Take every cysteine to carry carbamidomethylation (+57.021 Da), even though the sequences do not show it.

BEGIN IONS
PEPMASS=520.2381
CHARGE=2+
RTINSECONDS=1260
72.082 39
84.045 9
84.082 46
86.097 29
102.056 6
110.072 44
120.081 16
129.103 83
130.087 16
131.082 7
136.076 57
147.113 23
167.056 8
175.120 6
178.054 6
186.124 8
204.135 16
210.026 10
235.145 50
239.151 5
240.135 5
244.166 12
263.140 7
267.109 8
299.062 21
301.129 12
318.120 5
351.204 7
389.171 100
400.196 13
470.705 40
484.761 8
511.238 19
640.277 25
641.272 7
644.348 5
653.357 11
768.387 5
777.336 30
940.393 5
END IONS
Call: VYHECFGK (very strong)
Modifications: only the fixed ones
Calculated mass: 1038.4593 Da
Error: +2.3 ppm
Backbone bonds with an ion: 7 of 7
Protein match: Ski oncogene (SKI, P12755)
Species: Homo sapiens
Stretches of unproven order: none
Marked peaks: {"72.082": "Imm-V", "84.045": "Imm-E-H2O", "84.082": "Imm-K-NH3", "102.056": "Imm-E", "110.072": "Imm-H", "120.081": "Imm-F", "129.103": "y1-H2O", "130.087": "y1-NH3", "136.076": "Imm-Y", "147.113": "y1", "186.124": "y2-H2O", "204.135": "y2", "235.145": "a2", "263.140": "b2", "267.109": "internal-HE", "301.129": "internal-YH", "351.204": "y3", "389.171": "y6^2", "400.196": "b3", "470.705": "y7^2", "511.238": "y4", "640.277": "y5", "777.336": "y6", "940.393": "y7"}

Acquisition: Sample organism: Homo sapiens. Recorded for this sample: treatment: SP1 motif DNA; method: label-free; reduction/alkylation: DTT and iodoacetamide. Peptides were produced with trypsin as the protease. Note that fragmentation was by HCD.